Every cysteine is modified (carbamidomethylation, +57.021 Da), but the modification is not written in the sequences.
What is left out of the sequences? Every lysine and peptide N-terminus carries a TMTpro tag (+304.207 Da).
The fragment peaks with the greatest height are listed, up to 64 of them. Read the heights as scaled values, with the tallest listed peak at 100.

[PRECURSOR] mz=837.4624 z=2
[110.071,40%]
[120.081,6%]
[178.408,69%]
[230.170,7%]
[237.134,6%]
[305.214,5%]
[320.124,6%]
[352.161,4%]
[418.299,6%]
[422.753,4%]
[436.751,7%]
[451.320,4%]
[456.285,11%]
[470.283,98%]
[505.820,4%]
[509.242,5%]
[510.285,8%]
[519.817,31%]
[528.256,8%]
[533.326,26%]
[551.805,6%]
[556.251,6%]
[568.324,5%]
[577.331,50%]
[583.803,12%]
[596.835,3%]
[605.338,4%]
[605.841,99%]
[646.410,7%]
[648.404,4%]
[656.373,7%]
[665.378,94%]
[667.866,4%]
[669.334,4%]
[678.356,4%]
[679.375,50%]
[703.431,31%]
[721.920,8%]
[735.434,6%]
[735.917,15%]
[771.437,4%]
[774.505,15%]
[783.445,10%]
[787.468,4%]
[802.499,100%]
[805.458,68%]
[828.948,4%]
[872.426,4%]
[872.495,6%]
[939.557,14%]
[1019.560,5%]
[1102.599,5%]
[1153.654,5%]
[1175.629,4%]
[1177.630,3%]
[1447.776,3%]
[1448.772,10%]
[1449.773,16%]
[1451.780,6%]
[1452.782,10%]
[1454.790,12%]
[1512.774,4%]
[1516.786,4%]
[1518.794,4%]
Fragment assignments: 110.07 -> immonium H; 120.08 -> immonium F; 237.13 -> VH internal; 305.21 -> cleaved tag; 320.12 -> DGF internal; 352.16 -> HVD internal; 418.30 -> b1; 470.28 -> b6²⁺; 519.82 -> b7²⁺; 533.33 -> b2; 568.32 -> b8-H2O²⁺; 577.33 -> b8²⁺; 596.84 -> b9-H2O²⁺; 605.84 -> b9²⁺; 646.41 -> b3; 679.38 -> b10²⁺; 703.43 -> b4; 735.92 -> b11²⁺; 771.44 -> b12²⁺; 774.51 -> a5; 802.50 -> b5; 828.95 -> prec-NH3²⁺; 872.43 -> y8; 939.56 -> b6; 1153.65 -> b8
Sequence: IDLGVHVDGFIAN (99%)
Molecular formula: C70[13C]7H121N17[15N]2O22
Error: -0.4 ppm
Matched intensity: 58%
From protein: Proliferation-associated protein 2G4 (PA2G4, Q9UQ80)
Position in protein: 108-120
Neutral mass: 1672.910 Da

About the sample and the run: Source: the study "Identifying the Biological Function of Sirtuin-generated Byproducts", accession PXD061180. Taxon: Homo sapiens. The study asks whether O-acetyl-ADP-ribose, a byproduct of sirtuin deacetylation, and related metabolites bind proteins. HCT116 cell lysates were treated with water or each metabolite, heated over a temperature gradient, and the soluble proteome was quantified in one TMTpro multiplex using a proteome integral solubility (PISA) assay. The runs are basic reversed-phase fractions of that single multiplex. The sample was digested using trypsin. Spectra were acquired by HCD fragmentation; the instrument was Orbitrap Fusion Lumos.